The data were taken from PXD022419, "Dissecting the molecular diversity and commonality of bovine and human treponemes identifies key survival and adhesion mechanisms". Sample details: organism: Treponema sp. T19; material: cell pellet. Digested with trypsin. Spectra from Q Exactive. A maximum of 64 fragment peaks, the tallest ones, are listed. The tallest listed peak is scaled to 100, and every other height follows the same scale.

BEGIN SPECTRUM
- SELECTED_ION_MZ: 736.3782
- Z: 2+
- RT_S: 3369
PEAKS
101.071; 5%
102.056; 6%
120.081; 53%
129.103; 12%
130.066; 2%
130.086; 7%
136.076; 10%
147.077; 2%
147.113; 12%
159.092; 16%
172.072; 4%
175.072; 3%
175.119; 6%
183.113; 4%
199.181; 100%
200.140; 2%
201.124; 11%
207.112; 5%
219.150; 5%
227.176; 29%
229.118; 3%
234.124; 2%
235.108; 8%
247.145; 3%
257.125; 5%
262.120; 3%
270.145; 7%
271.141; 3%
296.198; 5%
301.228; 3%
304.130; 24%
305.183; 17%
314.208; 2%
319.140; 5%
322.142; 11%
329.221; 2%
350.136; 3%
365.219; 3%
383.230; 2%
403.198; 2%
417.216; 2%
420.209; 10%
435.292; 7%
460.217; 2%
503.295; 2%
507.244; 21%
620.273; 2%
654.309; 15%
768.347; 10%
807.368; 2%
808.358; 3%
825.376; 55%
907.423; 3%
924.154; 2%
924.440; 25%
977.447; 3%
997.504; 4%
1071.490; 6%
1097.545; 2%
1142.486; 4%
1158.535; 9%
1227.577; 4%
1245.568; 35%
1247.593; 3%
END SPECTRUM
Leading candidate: IISSFVGNFSDSAK (99%)
Mods: none
Monoisotopic mass: 1470.7355 Da
Share of listed intensity explained: 82%
Cleavages seen: 10 of 13
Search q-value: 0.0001
Neutral mass: 1470.742 Da
Residues the ladder does not order: S4-F5, S12-A13
Peaks accounted for:
147.113: y1
305.183: y3
420.209: y4
507.244: y5
654.309: y6
768.347: y7
825.376: y8
924.440: y9
1158.535: y11
1245.568: y12
227.176: b2
314.208: b3
129.103: y1-18
130.086: y1-17
200.140: y2-18
201.124: y2-17
807.368: y8-18
808.358: y8-17
907.423: y9-17
1227.577: y12-18
296.198: b3-18
383.230: b4-18
199.181: a2
147.077: int SS-28
172.072: int GN
175.072: int SS
207.112: int SF-28
219.150: int FV-28
234.124: int NF-28
235.108: int SF
247.145: int FV
262.120: int NF
271.141: int VGN
304.130: int SSF-18
319.140: int GNF
322.142: int SSF
350.136: int FSD
120.081: imm. F